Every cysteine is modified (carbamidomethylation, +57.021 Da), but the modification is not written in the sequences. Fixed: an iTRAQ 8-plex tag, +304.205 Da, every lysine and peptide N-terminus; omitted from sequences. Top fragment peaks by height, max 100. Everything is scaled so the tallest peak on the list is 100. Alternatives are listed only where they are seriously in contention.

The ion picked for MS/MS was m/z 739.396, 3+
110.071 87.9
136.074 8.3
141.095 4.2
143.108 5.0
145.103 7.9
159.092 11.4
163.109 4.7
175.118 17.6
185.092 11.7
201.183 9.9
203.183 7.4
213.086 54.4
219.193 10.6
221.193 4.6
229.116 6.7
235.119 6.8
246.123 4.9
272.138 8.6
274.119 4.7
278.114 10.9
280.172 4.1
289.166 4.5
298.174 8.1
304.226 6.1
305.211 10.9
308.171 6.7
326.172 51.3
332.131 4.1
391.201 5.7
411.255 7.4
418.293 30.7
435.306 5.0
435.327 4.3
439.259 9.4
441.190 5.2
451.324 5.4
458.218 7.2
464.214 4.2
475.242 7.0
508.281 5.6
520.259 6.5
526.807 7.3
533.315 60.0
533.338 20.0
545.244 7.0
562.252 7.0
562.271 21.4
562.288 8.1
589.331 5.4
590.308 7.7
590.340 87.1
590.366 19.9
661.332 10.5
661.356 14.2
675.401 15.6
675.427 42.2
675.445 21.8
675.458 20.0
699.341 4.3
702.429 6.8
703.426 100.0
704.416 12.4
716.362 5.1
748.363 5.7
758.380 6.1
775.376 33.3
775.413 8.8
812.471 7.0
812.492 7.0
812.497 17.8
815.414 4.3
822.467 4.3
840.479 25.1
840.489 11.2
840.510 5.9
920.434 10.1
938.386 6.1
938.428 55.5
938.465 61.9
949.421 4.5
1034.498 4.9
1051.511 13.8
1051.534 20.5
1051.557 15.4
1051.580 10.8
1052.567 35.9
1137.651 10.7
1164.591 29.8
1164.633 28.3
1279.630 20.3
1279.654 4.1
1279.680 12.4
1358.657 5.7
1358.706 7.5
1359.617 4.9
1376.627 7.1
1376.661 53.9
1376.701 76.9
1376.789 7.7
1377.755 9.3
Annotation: y1 = 175.118 | y2 = 289.166 | y3 = 475.242 | y4 = 562.271 | y5 = 661.332 | y6 = 775.376 | y7 = 938.465 | y8 = 1051.534 | y9 = 1164.633 | y10 = 1279.654 | y11 = 1376.701 | b1 = 418.293 | b2 = 533.315 | b3 = 590.340 | b4 = 703.426 | b5 = 840.489 | b7 = 1052.567 | y2-NH3 = 272.138 | y3-NH3 = 458.218 | y4-NH3 = 545.244 | y7-H2O = 920.434 | y8-NH3 = 1034.498 | y11-H2O = 1358.706 | y12-H2O++ = 748.363 | b5-H2O = 822.467 | a5 = 812.492 | int. PD-CO = 185.092 | int. PD = 213.086 | int. DL = 229.116 | int. HP = 235.119 | int. SW-CO = 246.123 | int. SW = 274.119 | int. YN = 278.114 | int. GLH = 308.171 | int. PDL = 326.172 | int. YNVS = 464.214 | int. PDLIYN = 716.362 | imm. H = 110.071 | imm. Y = 136.074 | imm. W = 159.092 | intact tag = 305.211
Possible identities: {"LDGLHPDLIYNVSWNR": 0.99}
Modifications: only the fixed ones
Chemical formula: C94[13C]7H154N27[15N]O28
Bonds covered: 15 of 15
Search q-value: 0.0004
Taxon: Felis catus
Residues the ladder does not order: none

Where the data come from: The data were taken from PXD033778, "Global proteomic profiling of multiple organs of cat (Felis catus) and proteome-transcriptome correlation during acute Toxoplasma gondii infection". Source organism: Felis catus. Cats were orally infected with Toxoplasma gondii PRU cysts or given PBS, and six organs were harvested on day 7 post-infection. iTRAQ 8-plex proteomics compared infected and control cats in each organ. Experimental condition: time: 7 days post-infection. Digestion: trypsin. Instrument | TripleTOF 5600.